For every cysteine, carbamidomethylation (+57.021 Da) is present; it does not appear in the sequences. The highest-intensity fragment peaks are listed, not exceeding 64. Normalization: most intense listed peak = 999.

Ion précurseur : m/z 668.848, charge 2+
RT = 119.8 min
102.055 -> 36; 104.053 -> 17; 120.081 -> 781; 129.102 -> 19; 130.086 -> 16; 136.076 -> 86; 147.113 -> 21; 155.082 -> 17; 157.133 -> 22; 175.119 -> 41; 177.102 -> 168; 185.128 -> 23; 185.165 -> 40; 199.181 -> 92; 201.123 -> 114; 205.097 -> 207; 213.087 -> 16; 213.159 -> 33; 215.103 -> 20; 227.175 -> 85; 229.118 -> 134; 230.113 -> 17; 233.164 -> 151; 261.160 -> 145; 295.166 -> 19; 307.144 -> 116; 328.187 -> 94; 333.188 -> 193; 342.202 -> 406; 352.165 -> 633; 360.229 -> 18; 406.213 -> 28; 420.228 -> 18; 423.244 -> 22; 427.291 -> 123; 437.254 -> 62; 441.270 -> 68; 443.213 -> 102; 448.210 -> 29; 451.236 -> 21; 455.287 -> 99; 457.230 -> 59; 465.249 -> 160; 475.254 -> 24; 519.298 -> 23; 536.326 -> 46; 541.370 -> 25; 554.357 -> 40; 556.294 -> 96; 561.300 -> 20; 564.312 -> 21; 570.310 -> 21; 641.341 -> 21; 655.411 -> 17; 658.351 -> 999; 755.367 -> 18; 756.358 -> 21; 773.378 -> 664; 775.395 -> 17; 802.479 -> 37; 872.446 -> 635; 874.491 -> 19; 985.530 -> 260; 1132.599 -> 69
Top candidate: GFFLVDPLDGTR
Confidence in the match: confident, 99%
Close rivals: nothing close
Formula: C62H93N15O18
Theoretical neutral mass: 1335.6823 Da
Matched intensity: 76%
Cleavages seen: 9 of 11
Precursor neutral mass: 1335.681 Da
Residues the ladder does not order: G1-F2, G10-T11
Ion assignments: y1+ = 175.119; y3+ = 333.188; y4+ = 448.210; y5+ = 561.300; y6+ = 658.351; y7+ = 773.378; y8+ = 872.446; y9+ = 985.530; y10+ = 1132.599; b2+ = 205.097; b3+ = 352.165; b4+ = 465.249; b5+ = 564.312; y7-H2O+ = 755.367; y7-NH3+ = 756.358; a2+ = 177.102; a4+ = 437.254; a5+ = 536.326; int. LV-CO = 185.165; int. LD-CO = 201.123; int. DP = 213.087; int. LV = 213.159; int. VD = 215.103; int. LD = 229.118; int. FL-CO = 233.164; int. FL = 261.160; int. LVD = 328.187; int. FLV = 360.229; int. FLVD = 475.254; immonium F = 120.081

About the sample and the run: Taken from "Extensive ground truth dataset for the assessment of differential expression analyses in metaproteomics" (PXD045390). The proteins underwent trypsin digestion. Mass spectrometer Orbitrap Exploris 480, fragmentation HCD.